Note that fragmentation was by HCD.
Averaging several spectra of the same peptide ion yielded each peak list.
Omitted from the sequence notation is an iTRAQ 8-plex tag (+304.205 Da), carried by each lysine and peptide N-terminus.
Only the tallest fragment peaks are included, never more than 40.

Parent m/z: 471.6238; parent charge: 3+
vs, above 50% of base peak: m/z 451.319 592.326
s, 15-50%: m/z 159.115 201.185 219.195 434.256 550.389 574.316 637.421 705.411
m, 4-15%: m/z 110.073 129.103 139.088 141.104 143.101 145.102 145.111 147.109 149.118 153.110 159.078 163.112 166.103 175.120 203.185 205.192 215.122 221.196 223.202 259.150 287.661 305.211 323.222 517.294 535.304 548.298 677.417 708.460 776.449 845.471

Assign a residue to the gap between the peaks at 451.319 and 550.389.
The gap is 99.070, which matches valine (V), residue mass 99.068.

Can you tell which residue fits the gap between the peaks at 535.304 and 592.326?
Here the gap is 57.022, a match for glycine (G) with its residue mass of 57.021.

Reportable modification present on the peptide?
Negative.

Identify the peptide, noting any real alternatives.
1. ETGIASVK, 99%

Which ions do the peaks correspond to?
m/z 592.326: b3
m/z 451.319: y1
m/z 434.256: b1
m/z 705.411: b4
m/z 637.421: y3
m/z 550.389: y2
m/z 574.316: b3-H2O
m/z 677.417: a4
m/z 305.211: intact tag
m/z 845.471: b6-H2O
m/z 535.304: b2
m/z 708.460: y4
m/z 776.449: b5
m/z 159.078: int TG
m/z 517.294: b2-H2O

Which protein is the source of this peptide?
UPF0339 protein YegP (yegP, P76402), residues 91 to 98.

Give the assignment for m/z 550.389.
At m/z 550.389 the ion is y2, which denotes the last 2 residues (VK), charge 1+.